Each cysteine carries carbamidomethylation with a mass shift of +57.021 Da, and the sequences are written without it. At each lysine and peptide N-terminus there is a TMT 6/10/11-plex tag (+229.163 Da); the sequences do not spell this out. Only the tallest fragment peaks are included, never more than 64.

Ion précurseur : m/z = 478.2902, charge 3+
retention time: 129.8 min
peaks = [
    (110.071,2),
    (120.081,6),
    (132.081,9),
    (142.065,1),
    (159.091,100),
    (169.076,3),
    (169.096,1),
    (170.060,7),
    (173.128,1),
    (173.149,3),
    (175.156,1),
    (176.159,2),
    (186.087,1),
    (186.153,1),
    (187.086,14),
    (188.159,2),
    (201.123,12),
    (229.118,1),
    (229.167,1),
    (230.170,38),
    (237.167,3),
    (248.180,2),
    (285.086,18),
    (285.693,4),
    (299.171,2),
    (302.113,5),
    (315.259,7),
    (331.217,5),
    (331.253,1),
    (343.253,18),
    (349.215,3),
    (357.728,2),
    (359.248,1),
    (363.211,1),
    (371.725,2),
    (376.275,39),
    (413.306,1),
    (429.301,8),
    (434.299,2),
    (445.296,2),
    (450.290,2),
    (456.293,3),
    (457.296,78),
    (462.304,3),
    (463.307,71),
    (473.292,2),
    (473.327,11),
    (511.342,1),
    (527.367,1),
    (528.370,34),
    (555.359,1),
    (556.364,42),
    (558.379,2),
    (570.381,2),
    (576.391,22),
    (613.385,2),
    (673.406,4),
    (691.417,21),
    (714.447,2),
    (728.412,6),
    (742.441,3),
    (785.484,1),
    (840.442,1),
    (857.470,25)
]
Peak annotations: y1 +K (376.28), y2 +S (463.31), y3 +L (576.39), y4 +D (691.42), b1 +L (343.25), b2 +N (457.30), b3 +V (556.36), b4 +W (742.44), b5 +D (857.47), y1-NH3 (359.25), y2-H2O (445.30), y3-H2O (558.38), y4-H2O (673.41), b5-NH3 (840.44), a1 (315.26), a2 (429.30), a3 (528.37), a4 (714.45), internal LS-CO (173.13), internal LS (201.12), internal DL (229.12), internal WD (302.11), imm(W) (159.09), intact tag (230.17)
Match: LNVWDLSK
Chance of being right: 0.99
Alternative assignments: none
Modified residues: only the fixed ones
Calculated monoisotopic mass: 1431.8491 Da
Explained intensity: 80%
Cleavages seen: 7 of 7
Precursor neutral mass: 1431.849 Da

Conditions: Source organism: Mus musculus. Experimental condition: material: primary lung fibroblasts; tmt channels: control, hypoosmotic, hyperosmotic, low temperature, high temperature (duplicates) mixed in one run. The proteins were cleaved with trypsin. Precursors were fragmented using HCD; instrument: Q Exactive.